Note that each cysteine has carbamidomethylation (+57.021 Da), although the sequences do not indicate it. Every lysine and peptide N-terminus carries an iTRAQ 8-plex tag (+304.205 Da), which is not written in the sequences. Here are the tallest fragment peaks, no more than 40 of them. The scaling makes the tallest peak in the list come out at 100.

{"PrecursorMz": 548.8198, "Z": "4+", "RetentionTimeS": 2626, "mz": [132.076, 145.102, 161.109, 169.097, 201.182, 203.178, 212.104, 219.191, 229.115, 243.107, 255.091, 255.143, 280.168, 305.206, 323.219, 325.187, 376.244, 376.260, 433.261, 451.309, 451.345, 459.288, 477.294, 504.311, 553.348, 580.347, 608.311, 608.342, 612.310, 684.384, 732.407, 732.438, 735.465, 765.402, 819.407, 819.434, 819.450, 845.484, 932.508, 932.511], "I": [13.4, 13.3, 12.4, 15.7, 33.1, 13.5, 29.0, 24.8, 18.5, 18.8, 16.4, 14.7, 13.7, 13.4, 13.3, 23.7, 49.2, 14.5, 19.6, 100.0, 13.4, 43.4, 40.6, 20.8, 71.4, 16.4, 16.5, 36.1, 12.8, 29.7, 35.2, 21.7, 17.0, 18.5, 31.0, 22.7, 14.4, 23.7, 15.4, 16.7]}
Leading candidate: ATMPNIVNQLANAVK
Probability: 99%
Competing matches: none
Modified residues: only the fixed ones
Formula: C82[13C]14H166N26[15N]2O27S
Monoisotopic mass: 2191.2608 Da
Error: -4.9 ppm
Matched intensity: 37%
Bond coverage: 7 of 14
Explained peaks: 451.309 = y1 | 735.465 = y4 | 376.244 = b1 | 477.294 = b2 | 608.342 = b3 | 819.434 = b5 | 932.511 = b6 | 459.288 = b2-H2O | 580.347 = a3 | 325.187 = int. PNI

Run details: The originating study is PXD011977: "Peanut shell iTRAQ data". Species of origin: Arachis hypogaea. Recorded for this sample: run type: fraction series; material: shell; extract: high-pH reversed-phase peptide fraction; itraq channels: mixed treatment conditions. The digest was prepared with trypsin. Spectra were acquired on TripleTOF 5600.